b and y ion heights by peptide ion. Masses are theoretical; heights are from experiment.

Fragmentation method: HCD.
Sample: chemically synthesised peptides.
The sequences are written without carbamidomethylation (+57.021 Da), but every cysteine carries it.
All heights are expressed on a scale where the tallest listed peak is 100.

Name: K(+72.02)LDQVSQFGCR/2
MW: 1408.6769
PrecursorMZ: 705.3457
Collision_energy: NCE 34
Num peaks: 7
175.119 78 y1
314.207 100 b2
392.171 14 y3
429.234 100 b3
557.293 42 b4
656.361 16 b5
754.330 18 y6

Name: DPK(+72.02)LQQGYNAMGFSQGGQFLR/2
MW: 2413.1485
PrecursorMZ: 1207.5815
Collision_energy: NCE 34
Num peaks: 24
175.119 33 y1
213.087 4 b2
288.203 4 y2
413.203 100 b3
435.271 4 y3
526.287 21 b4
620.352 4 y5
654.346 9 b5
677.373 17 y6
782.404 3 b6
805.432 9 y7
839.426 2 b7
892.464 20 y8
1002.489 2 b8
1039.532 6 y9
1096.553 30 y10
1187.569 3 b10
1227.594 20 y11
1298.631 15 y12
1412.674 23 y13
1575.737 7 y14
1632.759 30 y15
1760.817 12 y16
1888.876 8 y17

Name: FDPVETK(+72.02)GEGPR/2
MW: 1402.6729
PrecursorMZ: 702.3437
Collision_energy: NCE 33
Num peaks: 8
175.119 44 y1
272.172 19 y2
329.193 29 y3
459.224 10 b4
515.257 39 y5
945.464 19 y8
946.452 100 b8
1044.532 23 y9

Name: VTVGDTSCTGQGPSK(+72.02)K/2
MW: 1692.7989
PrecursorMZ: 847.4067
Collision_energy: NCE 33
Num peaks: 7
147.113 45 y1
201.123 39 b2
531.314 50 y4
588.335 100 y5
773.415 37 y7
874.463 42 y8
1394.622 27 y13